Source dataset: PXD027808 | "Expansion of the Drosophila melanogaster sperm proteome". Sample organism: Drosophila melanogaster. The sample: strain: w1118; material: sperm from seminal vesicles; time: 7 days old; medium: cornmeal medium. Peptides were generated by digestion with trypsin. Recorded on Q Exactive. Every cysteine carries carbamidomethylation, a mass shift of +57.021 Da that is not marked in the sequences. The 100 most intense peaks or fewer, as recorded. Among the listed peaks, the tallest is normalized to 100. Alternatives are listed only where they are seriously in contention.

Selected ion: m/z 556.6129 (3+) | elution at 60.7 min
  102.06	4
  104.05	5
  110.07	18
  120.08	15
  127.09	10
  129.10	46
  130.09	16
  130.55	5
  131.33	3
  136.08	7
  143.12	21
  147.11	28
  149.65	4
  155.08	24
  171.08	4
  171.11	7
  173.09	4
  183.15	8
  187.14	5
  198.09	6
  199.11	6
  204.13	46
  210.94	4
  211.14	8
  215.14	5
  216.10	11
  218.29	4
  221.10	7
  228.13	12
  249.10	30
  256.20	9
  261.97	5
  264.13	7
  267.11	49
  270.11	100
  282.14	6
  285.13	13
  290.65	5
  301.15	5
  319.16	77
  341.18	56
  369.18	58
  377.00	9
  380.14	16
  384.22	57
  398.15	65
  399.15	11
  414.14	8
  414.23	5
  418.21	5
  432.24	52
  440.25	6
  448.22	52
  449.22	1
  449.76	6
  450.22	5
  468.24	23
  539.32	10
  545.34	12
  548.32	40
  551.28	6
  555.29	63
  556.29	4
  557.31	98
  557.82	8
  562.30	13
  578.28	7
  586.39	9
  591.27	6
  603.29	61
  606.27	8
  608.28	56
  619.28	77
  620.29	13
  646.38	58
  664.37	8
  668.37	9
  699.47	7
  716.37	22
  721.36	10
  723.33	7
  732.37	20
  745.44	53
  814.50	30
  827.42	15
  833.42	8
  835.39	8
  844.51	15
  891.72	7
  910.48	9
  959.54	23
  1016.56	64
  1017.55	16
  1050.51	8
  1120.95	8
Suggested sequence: EHMPIINTLGNPGM[Oxidation]K, secure, 99%
Mods: oxidation on M14 | Molecular formula: C71H118N20O22S2 | Precursor error: -0.1 ppm | Share of listed intensity explained: 35% | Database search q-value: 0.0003 | From protein: Dynein axonemal heavy chain 7 (Dhc36C, A0A6H2EJG3) | Protein's organism: Drosophila melanogaster | Neutral mass: 1666.817 Da | Order not fixed by the main ion series: E1-H2, P4-I5, G10-N11, P12-M14
Peak labels: y6 = 619.28 | b3 = 398.15 | y6-CH4SO = 555.29 | y4-CH4SO = 384.22 | b5 = 608.28 | y4 = 448.22 | b2 = 267.11 | y1-H2O = 129.10 | b2-H2O = 249.10 | y1 = 147.11 | y7 = 732.37 | imm H = 110.07 | y1-NH3 = 130.09 | b3-H2O = 380.14 | y6 iso1 = 620.29 | y4-NH3++ = 216.10 | b3 iso1 = 399.15 | b6 = 721.36 | int(PIINT) = 539.32 | y7-CH4SO = 668.37 | y8 = 833.42 | imm M = 104.05 | b7++ = 418.21 | a1 = 102.06 | y6-CH4SO iso1 = 556.29 | y4 iso1 = 449.22